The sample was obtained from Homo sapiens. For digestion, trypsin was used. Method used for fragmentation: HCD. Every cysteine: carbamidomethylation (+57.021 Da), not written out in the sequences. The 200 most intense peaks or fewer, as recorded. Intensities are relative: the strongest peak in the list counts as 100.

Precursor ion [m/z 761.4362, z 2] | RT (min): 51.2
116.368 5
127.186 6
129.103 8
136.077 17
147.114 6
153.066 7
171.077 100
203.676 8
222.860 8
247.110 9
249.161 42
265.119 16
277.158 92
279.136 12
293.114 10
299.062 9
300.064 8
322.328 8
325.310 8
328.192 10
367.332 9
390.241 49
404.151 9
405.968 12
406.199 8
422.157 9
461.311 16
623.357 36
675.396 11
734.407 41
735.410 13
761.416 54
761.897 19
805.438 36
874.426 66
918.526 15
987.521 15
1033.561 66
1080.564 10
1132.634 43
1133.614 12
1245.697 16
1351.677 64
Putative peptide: LYLVDLAGSEKVSK
ID confidence: 0.99
Modified residues: none
Calculated monoisotopic mass: 1520.8450 Da
Precursor mass error: +8.4 ppm
Explained intensity: 49%
Backbone bonds with an ion: 8 of 13
Residues whose order the peaks leave open: L1-Y2, G8-E10, K11-S13
Assigned peaks: 129.103: y1-18; 136.077: Imm-Y; 147.114: y1; 249.161: a2; 277.158: b2; 390.241: b3; 461.311: y4; 623.357: y12^2+; 734.407: y7; 735.410: y7 13C; 805.438: y8; 918.526: y9; 1033.561: y10; 1132.634: y11; 1245.697: y12